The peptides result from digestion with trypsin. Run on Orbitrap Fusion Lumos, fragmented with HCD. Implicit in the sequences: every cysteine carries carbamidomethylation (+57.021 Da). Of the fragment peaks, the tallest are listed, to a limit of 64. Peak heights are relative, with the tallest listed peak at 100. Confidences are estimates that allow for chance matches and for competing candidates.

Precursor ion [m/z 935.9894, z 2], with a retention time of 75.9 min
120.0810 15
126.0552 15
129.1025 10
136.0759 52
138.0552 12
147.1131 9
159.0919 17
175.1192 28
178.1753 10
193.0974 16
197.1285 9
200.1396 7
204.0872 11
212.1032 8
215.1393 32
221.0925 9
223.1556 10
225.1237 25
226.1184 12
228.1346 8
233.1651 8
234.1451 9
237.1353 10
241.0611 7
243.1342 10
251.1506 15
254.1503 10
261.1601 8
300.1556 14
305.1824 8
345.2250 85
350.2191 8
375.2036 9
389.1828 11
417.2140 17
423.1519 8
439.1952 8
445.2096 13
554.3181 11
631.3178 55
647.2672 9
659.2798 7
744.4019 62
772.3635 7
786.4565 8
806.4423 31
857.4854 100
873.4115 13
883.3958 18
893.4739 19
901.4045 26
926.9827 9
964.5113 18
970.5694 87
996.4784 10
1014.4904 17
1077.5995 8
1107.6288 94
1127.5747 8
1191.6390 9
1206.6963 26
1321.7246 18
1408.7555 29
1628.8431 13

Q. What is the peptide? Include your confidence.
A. ELGYSDVHLLLGNDGLR
Certainty: 99%
Alternative assignments: -

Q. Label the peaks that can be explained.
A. imm Y = 136.08 | y(1) = 175.12 | internal-GY-CO = 193.10 | a(2) = 215.14 | internal-GY = 221.09 | internal-HL-CO = 223.16 | b(2)-H2O = 225.12 | internal-VH = 237.14 | b(2) = 243.13 | internal-HL = 251.15 | b(3) = 300.16 | y(3) = 345.23 | internal-VHL = 350.22 | internal-GYSD = 423.15 | internal-SDVH = 439.20 | b(4)-H2O = 445.21 | y(10)++ = 554.32 | y(6) = 631.32 | b(6)-H2O = 647.27 | y(7) = 744.40 | y(8) = 857.49 | a(8) = 873.41 | b(8)-H2O = 883.40 | b(8) = 901.40 | parent-H2O++ = 926.98 | y(9) = 970.57 | b(9)-H2O = 996.48 | b(9) = 1014.49 | y(10) = 1107.63 | b(10) = 1127.57 | y(11) = 1206.70 | y(12) = 1321.72 | y(13) = 1408.76 | y(15) = 1628.84

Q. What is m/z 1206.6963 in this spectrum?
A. Peak m/z 1206.6963 -> y(11): the last 11 residues (VHLLLGNDGLR), charge 1+.

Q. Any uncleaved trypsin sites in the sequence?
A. None present.